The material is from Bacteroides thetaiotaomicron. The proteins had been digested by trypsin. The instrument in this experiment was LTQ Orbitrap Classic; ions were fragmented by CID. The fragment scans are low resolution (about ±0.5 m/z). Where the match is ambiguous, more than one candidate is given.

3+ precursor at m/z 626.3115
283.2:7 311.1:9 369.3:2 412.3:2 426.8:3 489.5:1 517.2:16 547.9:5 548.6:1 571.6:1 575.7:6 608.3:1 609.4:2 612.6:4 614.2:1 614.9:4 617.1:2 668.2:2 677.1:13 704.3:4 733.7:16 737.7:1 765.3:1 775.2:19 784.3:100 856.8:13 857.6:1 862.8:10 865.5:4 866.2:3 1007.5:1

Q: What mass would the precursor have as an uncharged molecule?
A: 1875.913 Da. Working: subtract the proton mass 1.00728 from the m/z, then multiply by 3.

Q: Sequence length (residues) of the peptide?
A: 15 amino acid residues.

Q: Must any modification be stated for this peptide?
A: No, none.

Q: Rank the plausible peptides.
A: FYTLEEIEDKYIGEK, 99%

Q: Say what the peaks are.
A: 784.3 is y13(2+) | 775.2 is y13-18(2+) | 517.2 is y13-18(3+) | 733.7 is y12(2+) | 677.1 is y11(2+) | 311.1 is b2 | 283.2 is a2 | 547.9 is y9(2+) | 865.5 is y14(2+) | 612.6 is y10(2+) | 426.8 is y7(2+)

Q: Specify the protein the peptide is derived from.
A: Helix-turn-helix transcriptional regulator (GAN91_28030, A0A6I0PUP9), residues 6 to 20.

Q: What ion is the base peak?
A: Ion: y13(2+). m/z: 784.3. Corresponds to the last 13 residues (TLEEIEDKYIGEK), charge 2+.

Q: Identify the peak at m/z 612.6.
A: At m/z 612.6: y10(2+), corresponding to the last 10 residues (EIEDKYIGEK), charge 2+.

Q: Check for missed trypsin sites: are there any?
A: Missed cleavages: 1; C-terminal to K10.